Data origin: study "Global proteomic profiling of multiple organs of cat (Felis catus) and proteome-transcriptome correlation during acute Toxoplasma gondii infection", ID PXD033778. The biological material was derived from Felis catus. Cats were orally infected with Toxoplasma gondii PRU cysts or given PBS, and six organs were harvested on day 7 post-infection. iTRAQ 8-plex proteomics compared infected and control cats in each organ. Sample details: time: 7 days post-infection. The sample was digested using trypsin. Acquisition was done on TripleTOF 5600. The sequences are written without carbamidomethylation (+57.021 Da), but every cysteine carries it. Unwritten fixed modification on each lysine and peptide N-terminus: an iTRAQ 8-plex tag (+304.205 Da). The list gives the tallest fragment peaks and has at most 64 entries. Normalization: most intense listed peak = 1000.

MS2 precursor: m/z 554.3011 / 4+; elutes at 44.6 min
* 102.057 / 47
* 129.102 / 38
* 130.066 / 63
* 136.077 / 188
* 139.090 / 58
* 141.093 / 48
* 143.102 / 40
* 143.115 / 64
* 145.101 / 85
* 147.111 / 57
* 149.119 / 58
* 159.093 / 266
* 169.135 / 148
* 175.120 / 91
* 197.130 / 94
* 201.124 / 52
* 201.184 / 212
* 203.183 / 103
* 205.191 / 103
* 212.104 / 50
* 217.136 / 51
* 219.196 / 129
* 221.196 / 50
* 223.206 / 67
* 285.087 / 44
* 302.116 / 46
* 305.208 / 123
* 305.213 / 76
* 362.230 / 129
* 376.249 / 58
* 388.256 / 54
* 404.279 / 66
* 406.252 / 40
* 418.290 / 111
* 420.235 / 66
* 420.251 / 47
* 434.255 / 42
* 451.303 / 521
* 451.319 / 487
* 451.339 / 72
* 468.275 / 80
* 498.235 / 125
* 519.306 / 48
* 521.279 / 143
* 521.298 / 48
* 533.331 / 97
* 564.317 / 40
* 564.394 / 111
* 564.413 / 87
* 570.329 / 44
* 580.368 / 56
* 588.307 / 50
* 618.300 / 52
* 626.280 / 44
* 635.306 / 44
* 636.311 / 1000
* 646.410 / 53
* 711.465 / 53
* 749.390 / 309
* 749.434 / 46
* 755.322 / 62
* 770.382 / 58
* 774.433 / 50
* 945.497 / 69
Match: TDDIPVWDQEFLK
Confidence in the match: secure
PTMs: only the fixed ones
Molecular formula: C88[13C]14H156N22[15N]2O30
Precursor mass error: -3.5 ppm
Intensity explained: 38%
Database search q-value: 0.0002
Measured neutral mass: 2213.175 Da
Peak labels: Imm-W (159.093), intact tag (305.208), b1 (406.252), y1 (451.319), b2 (521.279), y2 (564.394), b3-H2O (618.300), b3 (636.311), y3 (711.465), b4 (749.390), b6 (945.497)